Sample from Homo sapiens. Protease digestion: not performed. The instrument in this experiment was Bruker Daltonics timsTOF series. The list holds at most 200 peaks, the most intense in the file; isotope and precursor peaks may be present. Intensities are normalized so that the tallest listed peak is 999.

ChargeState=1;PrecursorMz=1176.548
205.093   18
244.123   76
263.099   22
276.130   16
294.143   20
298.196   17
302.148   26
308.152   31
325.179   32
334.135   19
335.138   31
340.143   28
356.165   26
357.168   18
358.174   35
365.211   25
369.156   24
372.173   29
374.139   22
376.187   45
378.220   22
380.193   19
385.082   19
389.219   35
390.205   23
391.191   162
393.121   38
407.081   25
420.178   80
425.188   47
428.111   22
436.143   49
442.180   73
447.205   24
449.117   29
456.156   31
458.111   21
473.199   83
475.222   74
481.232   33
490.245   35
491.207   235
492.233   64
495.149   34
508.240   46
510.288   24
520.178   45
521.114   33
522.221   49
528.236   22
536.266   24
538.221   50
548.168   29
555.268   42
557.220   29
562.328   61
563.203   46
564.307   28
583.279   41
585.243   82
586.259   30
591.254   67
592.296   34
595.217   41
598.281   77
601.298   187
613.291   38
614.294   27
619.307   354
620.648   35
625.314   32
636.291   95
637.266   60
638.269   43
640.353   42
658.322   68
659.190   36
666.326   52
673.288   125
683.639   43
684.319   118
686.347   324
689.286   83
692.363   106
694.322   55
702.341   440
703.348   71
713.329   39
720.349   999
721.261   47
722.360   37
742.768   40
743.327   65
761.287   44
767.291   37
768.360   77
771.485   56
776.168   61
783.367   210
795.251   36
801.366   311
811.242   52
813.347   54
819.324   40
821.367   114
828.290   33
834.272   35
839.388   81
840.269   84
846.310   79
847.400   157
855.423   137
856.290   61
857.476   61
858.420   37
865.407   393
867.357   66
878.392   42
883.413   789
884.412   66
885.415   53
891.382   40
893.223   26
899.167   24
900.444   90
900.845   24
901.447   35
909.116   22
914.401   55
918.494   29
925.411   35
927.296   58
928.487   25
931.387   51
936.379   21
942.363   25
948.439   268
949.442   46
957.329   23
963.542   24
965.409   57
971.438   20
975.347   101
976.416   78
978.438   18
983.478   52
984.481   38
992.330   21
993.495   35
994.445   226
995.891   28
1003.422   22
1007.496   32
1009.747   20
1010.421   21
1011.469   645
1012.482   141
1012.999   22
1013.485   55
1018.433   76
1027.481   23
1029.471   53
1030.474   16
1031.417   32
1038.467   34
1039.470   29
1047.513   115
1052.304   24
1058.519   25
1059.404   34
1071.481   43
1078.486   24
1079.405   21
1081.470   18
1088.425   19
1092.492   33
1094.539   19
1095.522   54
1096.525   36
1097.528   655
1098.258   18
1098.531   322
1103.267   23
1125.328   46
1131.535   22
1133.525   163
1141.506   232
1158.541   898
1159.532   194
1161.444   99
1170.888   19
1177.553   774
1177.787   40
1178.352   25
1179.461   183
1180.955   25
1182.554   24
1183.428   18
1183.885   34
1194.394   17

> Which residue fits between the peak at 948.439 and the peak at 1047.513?
The observed gap, 99.074, agrees with the residue mass of valine (V), 99.068.

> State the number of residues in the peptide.
9 residues.

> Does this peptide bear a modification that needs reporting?
No, none.

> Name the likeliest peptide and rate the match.
EVFDKTYQF
Confidence in the match: secure, 99%

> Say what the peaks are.
720.349	b6+
1158.541	parent-H2O+
883.413	b7+
1011.469	b8+
702.341	b6-H2O+
865.407	b7-H2O+
619.307	b5+
686.347	y5+
801.366	y6+
948.439	y7+
491.207	b4+
994.445	b8-NH3+
783.367	y6-H2O+
1159.532	parent-H2O+ iso1
601.298	b5-H2O+
391.191	internal FDK
1012.482	b8+ iso1
855.423	a7+
1047.513	y8+
692.363	a6+
473.199	b4-H2O+
244.123	internal DK
703.348	b6-H2O+ iso1
884.412	b7+ iso1
1013.485	b8+ iso2
885.415	b7+ iso2
983.478	a8+
508.240	internal DKTY
949.442	y7+ iso1
376.187	b3+
984.481	a8+ iso1
263.099	internal FD
294.143	y2+
276.130	y2-H2O+

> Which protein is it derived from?
Ribosomal RNA processing protein 36 homolog (RRP36, Q96EU6), residues 132 to 140.

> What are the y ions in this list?
y2, y5, y6, y7 and y8.

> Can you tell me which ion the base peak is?
The identity of the m/z 720.349 peak is b6+: the first 6 residues (EVFDKT), charge 1+.